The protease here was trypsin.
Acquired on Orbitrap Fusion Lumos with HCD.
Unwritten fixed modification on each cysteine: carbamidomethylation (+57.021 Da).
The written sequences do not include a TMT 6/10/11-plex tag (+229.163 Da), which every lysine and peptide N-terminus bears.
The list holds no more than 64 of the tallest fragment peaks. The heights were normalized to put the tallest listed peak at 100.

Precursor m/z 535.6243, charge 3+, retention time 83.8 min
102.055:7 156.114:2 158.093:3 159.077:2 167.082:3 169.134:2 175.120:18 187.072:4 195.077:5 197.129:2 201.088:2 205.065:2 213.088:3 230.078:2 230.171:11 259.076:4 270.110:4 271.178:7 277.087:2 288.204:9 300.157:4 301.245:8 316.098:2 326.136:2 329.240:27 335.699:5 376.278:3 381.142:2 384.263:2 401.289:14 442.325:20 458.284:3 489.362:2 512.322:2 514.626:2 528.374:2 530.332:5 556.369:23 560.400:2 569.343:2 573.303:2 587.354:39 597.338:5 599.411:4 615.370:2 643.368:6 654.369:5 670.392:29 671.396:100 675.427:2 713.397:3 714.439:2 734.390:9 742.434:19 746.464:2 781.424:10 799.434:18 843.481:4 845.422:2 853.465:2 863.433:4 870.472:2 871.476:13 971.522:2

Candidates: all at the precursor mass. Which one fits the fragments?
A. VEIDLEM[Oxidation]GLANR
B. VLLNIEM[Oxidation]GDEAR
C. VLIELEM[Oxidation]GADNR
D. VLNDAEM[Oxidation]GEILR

Best fit: D
Matches (b and y ions) = 3 for A, 3 for B, 3 for C and 13 for D.

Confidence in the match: 0.99
Peak identities: 671.396 -> b4 | 587.354 -> y5 | 670.392 -> y6-CH4SO | 329.240 -> b1 | 556.369 -> b3 | 442.325 -> b2 | 742.434 -> b5 | 175.120 -> y1 | 799.434 -> y7-CH4SO | 401.289 -> y3 | 871.476 -> b6 | 230.171 -> tag ion | 288.204 -> y2 | 734.390 -> y6 | 301.245 -> a1 | 271.178 -> y2-NH3 | 102.055 -> imm. E | 654.369 -> b4-NH3 | 530.332 -> y4 | 863.433 -> y7 | 843.481 -> a6 | 187.072 -> internal-DA | 300.157 -> internal-GEI | 259.076 -> internal-EM[Oxidation]-H2O | 158.093 -> y1-NH3 | 870.472 -> y8-CH4SO | 714.439 -> a5 | 528.374 -> a3 | 277.087 -> internal-EM[Oxidation] | 159.077 -> internal-DA-CO | 230.078 -> internal-ND | 853.465 -> b6-H2O | 569.343 -> y5-H2O | 384.263 -> y3-NH3 | 845.422 -> y7-H2O | 205.065 -> internal-M[Oxidation]G | 512.322 -> y4-H2O | 201.088 -> internal-AE